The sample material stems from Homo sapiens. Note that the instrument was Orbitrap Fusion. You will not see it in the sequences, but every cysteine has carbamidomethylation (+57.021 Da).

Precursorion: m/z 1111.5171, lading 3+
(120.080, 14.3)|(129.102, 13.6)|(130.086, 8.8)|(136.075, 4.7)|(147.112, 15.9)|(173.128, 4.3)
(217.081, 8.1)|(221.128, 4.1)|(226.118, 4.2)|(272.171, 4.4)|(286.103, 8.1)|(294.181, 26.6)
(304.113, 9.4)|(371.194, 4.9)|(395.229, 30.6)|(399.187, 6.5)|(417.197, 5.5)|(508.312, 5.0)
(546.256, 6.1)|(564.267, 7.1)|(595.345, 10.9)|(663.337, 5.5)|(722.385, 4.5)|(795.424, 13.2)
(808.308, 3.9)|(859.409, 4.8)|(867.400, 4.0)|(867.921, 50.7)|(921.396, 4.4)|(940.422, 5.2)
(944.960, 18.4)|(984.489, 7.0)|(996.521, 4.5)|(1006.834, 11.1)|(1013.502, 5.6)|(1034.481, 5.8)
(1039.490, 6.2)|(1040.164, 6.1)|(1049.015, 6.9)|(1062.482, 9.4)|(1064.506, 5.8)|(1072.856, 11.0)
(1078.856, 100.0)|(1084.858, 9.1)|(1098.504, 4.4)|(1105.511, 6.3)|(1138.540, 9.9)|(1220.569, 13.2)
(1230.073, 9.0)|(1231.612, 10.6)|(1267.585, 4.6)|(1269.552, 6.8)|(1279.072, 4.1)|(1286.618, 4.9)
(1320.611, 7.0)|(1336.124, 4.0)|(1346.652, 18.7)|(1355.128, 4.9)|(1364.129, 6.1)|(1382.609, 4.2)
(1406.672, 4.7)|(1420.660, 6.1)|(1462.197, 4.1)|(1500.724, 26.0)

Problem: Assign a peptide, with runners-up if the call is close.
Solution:
1. TDSLFVLPSRDDAT[Phospho]PVRDEPMDAESITFK | 99%

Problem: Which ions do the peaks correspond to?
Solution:
147.11 y1+
294.18 y2+
395.23 y3+
508.31 y4+
595.35 y5+
795.42 y7+
1138.54 y10+
1267.59 y11+
1382.61 y12+
867.92 y15++
1279.07 y22++
1039.49 y27+++
217.08 b2+
304.11 b3+
417.20 b4+
564.27 b5+
663.34 b6+
1346.65 b12+
1269.55 b22++
129.10 y1-H2O+
130.09 y1-NH3+
859.41 y15-NH3++
944.96 y17-H3PO4++
1230.07 y22-H3PO4++
1286.62 y23-H3PO4++
286.10 b3-H2O+
399.19 b4-H2O+
546.26 b5-H2O+
1500.72 b14-H3PO4+
984.49 b18-H3PO4++
1049.02 b19-H3PO4++
1220.57 b22-H3PO4++
1320.61 b24-H3PO4++
1364.13 b25-H3PO4++
1420.66 b26-H3PO4++
1078.86 precursor-H3PO4+++
1105.51 precursor-H2O+++
120.08 immonium F